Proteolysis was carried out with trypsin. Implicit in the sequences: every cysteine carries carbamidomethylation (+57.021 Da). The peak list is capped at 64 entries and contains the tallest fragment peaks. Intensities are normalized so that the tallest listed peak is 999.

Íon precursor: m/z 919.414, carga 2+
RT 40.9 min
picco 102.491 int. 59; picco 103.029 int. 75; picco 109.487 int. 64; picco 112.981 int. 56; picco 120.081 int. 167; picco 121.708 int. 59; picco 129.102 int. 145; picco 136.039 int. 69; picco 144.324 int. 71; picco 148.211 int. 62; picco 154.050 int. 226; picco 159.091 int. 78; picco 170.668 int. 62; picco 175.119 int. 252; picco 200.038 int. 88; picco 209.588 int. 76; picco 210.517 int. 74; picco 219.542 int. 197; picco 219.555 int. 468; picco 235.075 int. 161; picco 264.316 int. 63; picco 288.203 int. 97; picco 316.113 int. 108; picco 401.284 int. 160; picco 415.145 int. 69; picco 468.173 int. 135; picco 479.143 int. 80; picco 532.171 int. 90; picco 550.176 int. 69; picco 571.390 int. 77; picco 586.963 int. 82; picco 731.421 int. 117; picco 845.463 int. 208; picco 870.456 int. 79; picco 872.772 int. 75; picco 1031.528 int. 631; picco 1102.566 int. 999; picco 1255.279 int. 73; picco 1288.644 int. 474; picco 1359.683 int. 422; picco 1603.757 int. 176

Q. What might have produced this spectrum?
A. SM(ox)DEAWAGENCGLLLR (prob. 99%)

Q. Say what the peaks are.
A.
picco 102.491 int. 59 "?"; picco 103.029 int. 75 "?"; picco 109.487 int. 64 "?"; picco 112.981 int. 56 "?"; picco 120.081 int. 167 "?"; picco 121.708 int. 59 "?"; picco 129.102 int. 145 "?"; picco 136.039 int. 69 "?"; picco 144.324 int. 71 "?"; picco 148.211 int. 62 "?"; picco 154.050 int. 226 "?"; picco 159.091 int. 78 "W immonium"; picco 170.668 int. 62 "?"; picco 175.119 int. 252 "y1"; picco 200.038 int. 88 "?"; picco 209.588 int. 76 "?"; picco 210.517 int. 74 "?"; picco 219.542 int. 197 "?"; picco 219.555 int. 468 "?"; picco 235.075 int. 161 "b2"; picco 264.316 int. 63 "?"; picco 288.203 int. 97 "y2"; picco 316.113 int. 108 "int. DEA"; picco 401.284 int. 160 "y3"; picco 415.145 int. 69 "b4-CH4SO"; picco 468.173 int. 135 "?"; picco 479.143 int. 80 "b4"; picco 532.171 int. 90 "b5-H2O"; picco 550.176 int. 69 "b5"; picco 571.390 int. 77 "y5"; picco 586.963 int. 82 "?"; picco 731.421 int. 117 "y6"; picco 845.463 int. 208 "y7"; picco 870.456 int. 79 "?"; picco 872.772 int. 75 "?"; picco 1031.528 int. 631 "y9"; picco 1102.566 int. 999 "y10"; picco 1255.279 int. 73 "?"; picco 1288.644 int. 474 "y11"; picco 1359.683 int. 422 "y12"; picco 1603.757 int. 176 "y14"

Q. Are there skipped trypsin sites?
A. It has none.